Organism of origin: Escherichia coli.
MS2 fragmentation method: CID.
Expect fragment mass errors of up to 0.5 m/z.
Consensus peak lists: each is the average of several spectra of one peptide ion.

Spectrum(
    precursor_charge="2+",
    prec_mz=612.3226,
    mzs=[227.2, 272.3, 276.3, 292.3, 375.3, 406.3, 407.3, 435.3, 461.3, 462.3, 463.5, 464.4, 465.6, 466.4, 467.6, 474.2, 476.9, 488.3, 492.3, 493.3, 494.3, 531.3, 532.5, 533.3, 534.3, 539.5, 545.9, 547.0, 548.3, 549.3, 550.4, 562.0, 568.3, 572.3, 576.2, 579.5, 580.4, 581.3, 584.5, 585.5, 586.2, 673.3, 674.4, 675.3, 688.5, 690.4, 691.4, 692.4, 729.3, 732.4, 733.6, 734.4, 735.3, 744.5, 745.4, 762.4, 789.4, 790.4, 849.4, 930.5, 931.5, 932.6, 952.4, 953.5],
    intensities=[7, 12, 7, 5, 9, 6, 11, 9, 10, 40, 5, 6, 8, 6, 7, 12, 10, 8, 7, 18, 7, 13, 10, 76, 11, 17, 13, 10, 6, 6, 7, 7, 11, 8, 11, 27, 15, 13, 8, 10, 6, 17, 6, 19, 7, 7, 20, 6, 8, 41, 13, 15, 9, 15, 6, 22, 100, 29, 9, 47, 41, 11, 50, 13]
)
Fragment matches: 272.3 b3 | 276.3 y2 | 375.3 y3 | 407.3 a4 | 435.3 b4 | 462.3 y4 | 464.4 a5 | 474.2 b5-H2O | 476.9 y10++ | 492.3 b5 | 531.3 b6-H2O | 533.3 y5 | 534.3 y5 13C | 549.3 b6 | 673.3 b8-H2O | 674.4 b8-H2O 13C | 675.3 y7 | 691.4 b8 | 692.4 b8 13C | 732.4 y8 | 733.6 y8 13C | 734.4 a9 | 762.4 b9 | 789.4 y9 | 790.4 y9 13C | 849.4 b10 | 930.5 b11-H2O | 952.4 y10 | 953.5 y10 13C
Likeliest peptide: SALYGGAAASVTR (confident)
PTMs: none
Theoretical neutral mass: 1222.6306 Da
Share of listed intensity explained: 63%
Bond coverage: 8 of 12
Order not fixed by the main ion series: S1-L3, T12-R13